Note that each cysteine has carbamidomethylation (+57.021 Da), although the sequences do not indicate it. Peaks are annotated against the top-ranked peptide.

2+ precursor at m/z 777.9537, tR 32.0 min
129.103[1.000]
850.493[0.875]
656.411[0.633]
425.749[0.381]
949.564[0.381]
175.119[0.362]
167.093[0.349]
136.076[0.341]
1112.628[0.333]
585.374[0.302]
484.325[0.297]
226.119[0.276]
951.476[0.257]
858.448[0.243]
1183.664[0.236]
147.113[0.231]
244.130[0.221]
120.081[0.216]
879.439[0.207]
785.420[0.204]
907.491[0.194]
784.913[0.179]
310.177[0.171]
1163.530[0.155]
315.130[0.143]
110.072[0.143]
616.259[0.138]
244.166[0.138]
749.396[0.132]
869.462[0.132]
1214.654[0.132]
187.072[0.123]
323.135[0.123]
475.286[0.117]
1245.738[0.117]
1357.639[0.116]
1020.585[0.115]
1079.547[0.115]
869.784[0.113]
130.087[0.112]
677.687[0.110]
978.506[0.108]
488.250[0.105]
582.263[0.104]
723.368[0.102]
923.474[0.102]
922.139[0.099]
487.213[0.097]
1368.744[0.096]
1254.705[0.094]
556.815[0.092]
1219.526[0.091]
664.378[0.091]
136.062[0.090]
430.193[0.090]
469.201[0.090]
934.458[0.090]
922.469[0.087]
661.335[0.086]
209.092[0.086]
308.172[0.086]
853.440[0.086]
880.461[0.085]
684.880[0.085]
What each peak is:
y1: 147.11
y2: 310.18
y6: 723.37
y8: 907.49
y9: 1020.59
y11: 1214.65
y12^2+: 664.38
b12: 1245.74
y1-18: 129.10
y1-17: 130.09
imm H: 110.07
imm Y: 136.08
First choice: KVIGHLALGNLEYK
Match confidence: highly likely, 90%
Modified residues: none
Formula: C72H119N19O19
Precursor error: -0.1 ppm
Share of listed intensity explained: 22%
Bonds covered: 7 of 13
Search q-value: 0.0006
Observed mass: 1553.893 Da
Stretches of unproven order: K1-V2, G4-H5, A7-L8, G9-E12
Looks chimeric with: AQDYTVEQLNYGR (2+, m/z 778.87): y1 175.12, b3 315.13, y7 879.44, y8 978.51, y9 1079.55, y11 1357.64

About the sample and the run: Digestion of the proteins employed trypsin. Precursors were fragmented using HCD; instrument: Orbitrap Fusion Lumos.